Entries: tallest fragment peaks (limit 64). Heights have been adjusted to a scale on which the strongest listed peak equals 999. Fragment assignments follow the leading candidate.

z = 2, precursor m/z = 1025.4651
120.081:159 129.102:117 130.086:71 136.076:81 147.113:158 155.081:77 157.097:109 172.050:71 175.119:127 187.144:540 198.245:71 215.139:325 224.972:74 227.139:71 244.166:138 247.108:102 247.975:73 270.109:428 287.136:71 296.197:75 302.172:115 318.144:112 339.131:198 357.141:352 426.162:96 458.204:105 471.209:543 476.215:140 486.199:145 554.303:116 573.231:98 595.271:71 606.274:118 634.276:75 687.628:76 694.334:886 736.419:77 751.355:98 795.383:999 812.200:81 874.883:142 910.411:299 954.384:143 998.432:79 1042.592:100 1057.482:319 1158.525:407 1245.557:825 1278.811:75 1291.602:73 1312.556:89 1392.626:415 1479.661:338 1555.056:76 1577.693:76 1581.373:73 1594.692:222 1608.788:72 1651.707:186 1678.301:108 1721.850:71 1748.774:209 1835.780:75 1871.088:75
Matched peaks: {"y5": 694.33, "y6 +T": 795.38, "y7 +D": 910.41, "y8 +F": 1057.48, "y9 +T": 1158.53, "y10 +S": 1245.56, "y11 +F": 1392.63, "y12 +S": 1479.66, "y13 +D": 1594.69, "y14 +G": 1651.71, "y15 +P": 1748.77, "y15²⁺": 874.88, "y16 +S": 1835.78, "b2 +TL": 215.14, "b3 +S": 302.17, "a2": 187.14, "internal PG": 155.08, "internal PGD": 270.11, "internal SPGD": 357.14, "imm. F": 120.08, "imm. Y": 136.08}
Potential peptides: {"TLSPGDSFSTFDTPYC(cam)RV": "99%"}
PTMs: carbamidomethylation on C16
Theoretical neutral mass: 2048.9150 Da
Mass error: +0.3 ppm
Matched intensity: 62%
Cleavages seen: 12 of 17
Protein: Omega-amidase NIT2 (NIT2, Q9NQR4)
Taxon: Homo sapiens
Precursor neutral mass: 2048.916 Da

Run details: This one is from Homo sapiens. Recorded for this sample: clinical group: histologically normal; time: fetal; material: liver; extract: basic reversed-phase peptide fractionation; method: basic reversed-phase fractionation, LTQ Orbitrap Elite; fraction: 10. Fragmentation by HCD.